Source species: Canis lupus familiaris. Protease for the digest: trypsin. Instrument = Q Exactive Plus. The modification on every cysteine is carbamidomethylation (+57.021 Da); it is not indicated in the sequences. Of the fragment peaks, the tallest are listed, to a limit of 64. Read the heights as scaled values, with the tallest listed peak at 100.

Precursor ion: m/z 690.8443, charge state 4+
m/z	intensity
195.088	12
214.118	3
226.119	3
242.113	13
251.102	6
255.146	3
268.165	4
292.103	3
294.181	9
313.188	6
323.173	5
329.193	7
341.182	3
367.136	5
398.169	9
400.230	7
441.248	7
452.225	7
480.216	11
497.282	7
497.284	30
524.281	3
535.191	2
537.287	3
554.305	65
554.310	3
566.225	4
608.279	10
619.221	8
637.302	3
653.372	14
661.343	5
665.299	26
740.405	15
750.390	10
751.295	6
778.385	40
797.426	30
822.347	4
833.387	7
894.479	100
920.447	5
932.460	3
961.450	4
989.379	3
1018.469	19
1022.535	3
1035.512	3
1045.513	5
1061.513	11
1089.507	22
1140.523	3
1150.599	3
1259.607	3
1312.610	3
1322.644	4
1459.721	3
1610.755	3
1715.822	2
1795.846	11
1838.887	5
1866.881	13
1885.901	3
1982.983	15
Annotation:
195.088: b2
226.119: internal-GAP
242.113: internal-PGS
255.146: y2-NH3
268.165: internal-GLP
292.103: b3-H2O
323.173: internal-PAGP
329.193: y3
341.182: internal-PGSV
367.136: b4
400.230: y4
452.225: a5
480.216: b5
497.282: y5
524.281: internal-PGLAGQ
554.305: y6
608.279: b6
637.302: a7
653.372: y7
665.299: b7
740.405: y8
750.390: a8
778.385: b8
797.426: y9
894.479: y10
932.460: b10
1022.535: y12
1150.599: y13
1322.644: y15
1610.755: b17
1715.822: y19
1795.846: b19
1838.887: a20
1866.881: b20
1982.983: y22
ID: GHN(+0.98)GLQGLPGLAGQHGDQGAPGSVGPAGPR 95%
Modified residues: deamidation on N3
Chemical formula: C116H182N40O39
Explained intensity: 70%
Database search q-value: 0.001
From protein: Collagen alpha-2(I) chain (COL1A2, O46392)
Location: 1024-1053